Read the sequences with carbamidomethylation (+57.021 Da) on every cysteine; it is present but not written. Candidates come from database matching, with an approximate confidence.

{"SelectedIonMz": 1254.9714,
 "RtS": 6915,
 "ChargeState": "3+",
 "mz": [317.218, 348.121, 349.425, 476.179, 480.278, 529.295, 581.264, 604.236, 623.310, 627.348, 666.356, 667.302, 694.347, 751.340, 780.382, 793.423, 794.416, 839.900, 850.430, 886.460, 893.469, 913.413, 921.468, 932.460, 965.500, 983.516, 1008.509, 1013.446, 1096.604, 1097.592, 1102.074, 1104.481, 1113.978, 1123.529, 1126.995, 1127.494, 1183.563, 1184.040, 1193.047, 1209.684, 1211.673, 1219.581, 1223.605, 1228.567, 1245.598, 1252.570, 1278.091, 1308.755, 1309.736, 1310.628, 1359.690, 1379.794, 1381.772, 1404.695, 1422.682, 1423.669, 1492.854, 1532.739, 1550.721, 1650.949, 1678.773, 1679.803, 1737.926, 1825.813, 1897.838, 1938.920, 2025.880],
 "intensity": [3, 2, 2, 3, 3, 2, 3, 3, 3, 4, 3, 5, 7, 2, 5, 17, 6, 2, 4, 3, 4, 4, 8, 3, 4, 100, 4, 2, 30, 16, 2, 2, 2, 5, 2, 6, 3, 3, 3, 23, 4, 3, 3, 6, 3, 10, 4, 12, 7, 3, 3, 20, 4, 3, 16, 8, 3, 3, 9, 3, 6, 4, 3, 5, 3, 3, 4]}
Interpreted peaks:
317.218 → y3 +LGK
480.278 → y4 +Y
627.348 → y5 +F
886.460 → y8 +GTT
983.516 → y9 +P
1096.604 → y10 +L
1209.684 → y11 +L
1308.755 → y12 +V
1379.794 → y13 +A
1492.854 → y14 +I
1650.949 → y16 +GT
581.264 → b6
694.347 → b7 +L
793.423 → b8 +V
850.430 → b9 +G
921.468 → b10 +A
1008.509 → b11 +S
1123.529 → b12 +D
1252.570 → b13 +E
1422.682 → b15 +GI
1550.721 → b16 +Q
1678.773 → b17 +Q
839.900 → b17++
1825.813 → b18 +M(ox)
913.413 → b18++
2025.880 → b20 +AE
1013.446 → b20++
965.500 → y9-H2O
1404.695 → b15-H2O
1532.739 → b16-H2O
1126.995 → b23-H2O++
1127.494 → b23-NH3++
1183.563 → b24-H2O++
1184.040 → b24-NH3++
1219.581 → b25-NH3++
666.356 → a7
348.121 → internal-M(ox)AE
476.179 → internal-QM(ox)AE
667.302 → internal-PGTTFY
Candidate: AVSADHLVGASDEGIQQM(ox)AESGTIAVLLPGTTFYLGK, 0.99
Precursor error: +2.7 ppm | Bonds covered: 24 of 36 | Protein: Imidazolonepropionase (hutI, A0ABN3ZFY3) | Location: 267-303 | Protein's organism: Bacillus atrophaeus | Stretches of unproven order: A1-H6, G14-I15, A19-E20, G22-T23, G30-T32, L35-K37

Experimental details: The sample was obtained from Bacillus atrophaeus ATCC 9372. The sample: strain: ATCC 9372; material: spores; extract: SDS-PAGE single band, trypsin digest. Proteins were cut into peptides with trypsin. Spectra from Q Exactive HF.